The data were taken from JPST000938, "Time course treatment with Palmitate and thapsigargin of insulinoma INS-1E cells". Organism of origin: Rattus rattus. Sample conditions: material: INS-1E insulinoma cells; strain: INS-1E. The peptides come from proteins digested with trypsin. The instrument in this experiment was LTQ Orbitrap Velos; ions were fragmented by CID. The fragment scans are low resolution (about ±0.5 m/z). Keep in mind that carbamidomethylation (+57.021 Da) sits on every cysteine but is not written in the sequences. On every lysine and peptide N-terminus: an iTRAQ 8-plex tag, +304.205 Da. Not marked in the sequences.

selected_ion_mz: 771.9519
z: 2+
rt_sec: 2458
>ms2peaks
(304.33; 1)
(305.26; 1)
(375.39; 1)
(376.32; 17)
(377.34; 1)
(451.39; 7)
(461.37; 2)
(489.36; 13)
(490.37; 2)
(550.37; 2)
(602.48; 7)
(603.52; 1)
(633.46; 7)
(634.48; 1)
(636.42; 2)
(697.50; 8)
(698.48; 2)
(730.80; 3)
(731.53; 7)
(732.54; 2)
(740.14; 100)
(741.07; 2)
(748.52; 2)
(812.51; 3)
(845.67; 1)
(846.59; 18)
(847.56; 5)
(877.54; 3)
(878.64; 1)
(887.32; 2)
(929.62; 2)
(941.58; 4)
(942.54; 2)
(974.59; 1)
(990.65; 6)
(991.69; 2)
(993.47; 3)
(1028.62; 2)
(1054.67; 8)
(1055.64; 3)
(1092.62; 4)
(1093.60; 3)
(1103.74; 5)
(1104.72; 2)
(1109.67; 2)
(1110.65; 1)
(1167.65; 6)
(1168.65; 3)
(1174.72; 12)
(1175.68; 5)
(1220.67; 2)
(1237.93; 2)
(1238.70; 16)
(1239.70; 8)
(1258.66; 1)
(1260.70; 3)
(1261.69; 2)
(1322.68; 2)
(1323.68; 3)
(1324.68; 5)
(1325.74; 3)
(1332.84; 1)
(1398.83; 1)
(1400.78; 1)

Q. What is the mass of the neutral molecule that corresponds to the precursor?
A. 1541.889 Da, which is the difference m/z − 1.00728 multiplied by 2.

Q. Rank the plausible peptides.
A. AILEDM[+15.9949]VK
Match confidence: 0.99

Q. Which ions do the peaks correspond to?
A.
b1: 376.32
b1+i: 377.34
y1: 451.39
b2: 489.36
b2+i: 490.37
b3: 602.48
b3+i: 603.52
y3: 697.50
y3+i: 698.48
b4: 731.53
b4+i: 732.54
y4: 812.51
b5: 846.59
b5+i: 847.56
y5: 941.58
y5+i: 942.54
b6: 993.47
y6: 1054.67
y6+i: 1055.64
b7: 1092.62
b7+i: 1093.60
y7: 1167.65
y7+i: 1168.65

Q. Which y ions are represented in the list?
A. y1, y3, y4, y5, y6 and y7.

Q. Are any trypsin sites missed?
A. No site was missed.

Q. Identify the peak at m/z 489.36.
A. Identity of m/z 489.36: b2 - the first 2 residues (AI), charge 1+.